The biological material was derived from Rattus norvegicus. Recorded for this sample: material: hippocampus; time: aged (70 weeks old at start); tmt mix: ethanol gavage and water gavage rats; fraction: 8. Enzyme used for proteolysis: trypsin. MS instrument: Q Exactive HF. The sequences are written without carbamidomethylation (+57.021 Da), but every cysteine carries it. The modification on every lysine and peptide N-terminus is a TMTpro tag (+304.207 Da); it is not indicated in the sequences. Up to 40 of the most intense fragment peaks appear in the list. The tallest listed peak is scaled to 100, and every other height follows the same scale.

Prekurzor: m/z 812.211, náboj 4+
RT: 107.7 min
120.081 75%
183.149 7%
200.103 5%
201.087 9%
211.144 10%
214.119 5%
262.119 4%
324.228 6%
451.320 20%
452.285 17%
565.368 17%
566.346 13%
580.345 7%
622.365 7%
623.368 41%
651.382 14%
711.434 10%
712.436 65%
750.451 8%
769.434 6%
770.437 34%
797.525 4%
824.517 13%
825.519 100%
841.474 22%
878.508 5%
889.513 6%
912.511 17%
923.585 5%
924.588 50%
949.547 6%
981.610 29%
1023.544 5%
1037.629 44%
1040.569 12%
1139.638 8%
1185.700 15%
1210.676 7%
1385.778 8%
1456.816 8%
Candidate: FLFLVGGFAEAPLLQQAVQAAFGDK
Match probability: 99%
PTMs: only the fixed ones
Matched intensity: 85%
Organism: Rattus norvegicus
Labelled peaks:
120.081  immonium F
183.149  internal PL-CO
200.103  internal QA
201.087  internal AE
211.144  internal PL
214.119  internal VGG
262.119  internal GGF
324.228  internal PLL
451.320  y1
452.285  b1
565.368  b2
566.346  y2
580.345  internal PLLQQ
623.368  y3
651.382  internal PLLQQA
712.436  b3
770.437  y4
797.525  a4
825.519  b4
841.474  y5
912.511  y6
924.588  b5
981.610  b6
1023.544  y7-NH3
1040.569  y7
1139.638  y8
1185.700  b8
1210.676  y9
1385.778  b10
1456.816  b11